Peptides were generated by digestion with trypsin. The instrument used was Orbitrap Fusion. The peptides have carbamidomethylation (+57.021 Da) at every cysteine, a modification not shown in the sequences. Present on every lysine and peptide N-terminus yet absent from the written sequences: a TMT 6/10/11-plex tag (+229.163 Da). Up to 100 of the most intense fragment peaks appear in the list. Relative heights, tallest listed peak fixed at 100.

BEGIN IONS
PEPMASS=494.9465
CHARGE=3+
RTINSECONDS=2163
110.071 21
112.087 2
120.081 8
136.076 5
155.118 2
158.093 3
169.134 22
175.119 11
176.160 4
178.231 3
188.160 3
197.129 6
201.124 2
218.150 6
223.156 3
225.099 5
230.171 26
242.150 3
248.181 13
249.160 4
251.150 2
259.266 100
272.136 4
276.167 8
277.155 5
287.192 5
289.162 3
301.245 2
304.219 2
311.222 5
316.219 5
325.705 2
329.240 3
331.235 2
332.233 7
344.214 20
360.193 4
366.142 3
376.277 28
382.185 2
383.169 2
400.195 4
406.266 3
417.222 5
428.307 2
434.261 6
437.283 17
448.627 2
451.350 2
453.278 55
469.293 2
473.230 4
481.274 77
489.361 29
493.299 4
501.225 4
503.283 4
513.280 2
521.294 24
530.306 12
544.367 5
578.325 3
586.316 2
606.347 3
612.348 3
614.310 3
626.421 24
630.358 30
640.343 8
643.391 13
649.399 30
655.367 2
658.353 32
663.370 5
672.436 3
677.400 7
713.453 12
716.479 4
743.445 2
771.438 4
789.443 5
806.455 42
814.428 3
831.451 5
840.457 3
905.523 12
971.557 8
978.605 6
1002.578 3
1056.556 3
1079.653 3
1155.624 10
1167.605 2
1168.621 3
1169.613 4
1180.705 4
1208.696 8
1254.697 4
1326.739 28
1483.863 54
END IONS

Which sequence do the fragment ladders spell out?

The neutral mass calculated from the precursor m/z 494.9465 and charge 3+ is 1481.818 Da.

y ladder as read from the C-terminus, with water plus a proton (19.018) as the base:
y1 175.119: +156.101 = R
y2 289.162: +114.043 = N
y3 417.222: +128.060 = Q
y4 530.306: +113.084 = L/I
y5 643.391: +113.085 = L/I
y6 806.455: +163.064 = Y
y7 905.523: +99.068 = V
y8 1002.578: +97.055 = P
Mass difference, last y ion to MH+: 480.25 = possibly H + N, after taking off the terminal +229.16

In the b series, reading runs from the N-terminus and begins at a proton (1.007):
b1 287.192: +286.185 = G with the terminal +229.16
b2 344.214: +57.022 = G
b3 481.274: +137.060 = H
b4 578.325: +97.051 = P
b5 677.400: +99.075 = V
b6 840.457: +163.057 = Y

The spectrum is assigned to GGHPVYLIQNR, calculated mass 1481.831 Da. The mass differences alone cannot distinguish L from I.

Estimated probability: 90%
Peak annotations: y(1) = 175.119, y(2) = 289.162, y(3) = 417.222, y(4) = 530.306, y(5) = 643.391, y(6) = 806.455, y(7) = 905.523, y(8) = 1002.578, b(1) = 287.192, b(2) = 344.214, b(3) = 481.274, b(4) = 578.325, b(5) = 677.400, b(6) = 840.457, y(1)-17 = 158.093, y(2)-17 = 272.136, y(3)-17 = 400.195, y(4)-17 = 513.280, a(2) = 316.219, a(3) = 453.278, a(5) = 649.399, PVY internal = 360.193, imm. H = 110.071, imm. R-17 = 112.087, imm. Y = 136.076, cleaved tag = 230.171